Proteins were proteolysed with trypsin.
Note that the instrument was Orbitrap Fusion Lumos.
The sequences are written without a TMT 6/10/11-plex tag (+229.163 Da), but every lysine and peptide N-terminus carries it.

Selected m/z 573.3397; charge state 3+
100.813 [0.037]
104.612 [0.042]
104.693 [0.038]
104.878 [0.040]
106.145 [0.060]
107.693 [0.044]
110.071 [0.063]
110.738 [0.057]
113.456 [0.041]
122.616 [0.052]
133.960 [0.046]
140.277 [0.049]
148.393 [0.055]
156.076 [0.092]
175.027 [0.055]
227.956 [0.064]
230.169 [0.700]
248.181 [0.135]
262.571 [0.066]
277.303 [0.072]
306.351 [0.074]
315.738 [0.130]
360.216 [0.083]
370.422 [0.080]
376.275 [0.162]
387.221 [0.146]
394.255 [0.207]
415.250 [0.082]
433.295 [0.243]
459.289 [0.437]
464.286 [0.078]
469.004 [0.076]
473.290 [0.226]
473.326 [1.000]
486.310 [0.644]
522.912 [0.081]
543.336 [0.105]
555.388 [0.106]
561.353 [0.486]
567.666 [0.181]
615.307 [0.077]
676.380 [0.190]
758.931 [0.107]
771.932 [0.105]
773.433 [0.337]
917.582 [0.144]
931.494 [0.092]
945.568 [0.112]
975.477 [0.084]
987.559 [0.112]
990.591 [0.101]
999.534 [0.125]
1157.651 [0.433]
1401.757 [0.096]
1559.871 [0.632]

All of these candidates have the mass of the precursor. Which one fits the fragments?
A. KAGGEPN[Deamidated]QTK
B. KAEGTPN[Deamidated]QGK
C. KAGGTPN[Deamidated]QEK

The answer is KAEGTPN[Deamidated]QGK, option B. The matched b and y ions number 1 for A, 11 for B and 1 for C.

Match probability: 0.99
Peak labels: 230.17 [intact tag], 376.28 [y1+], 387.22 [y5++], 394.26 [b3++], 433.30 [y2+], 464.29 [b5-H2O++], 473.29 [b5++], 561.35 [y3+], 567.67 [precursor-NH3+++], 676.38 [y4+], 773.43 [y5+], 917.58 [a5+], 931.49 [y7+], 945.57 [b5+], 1157.65 [b7+]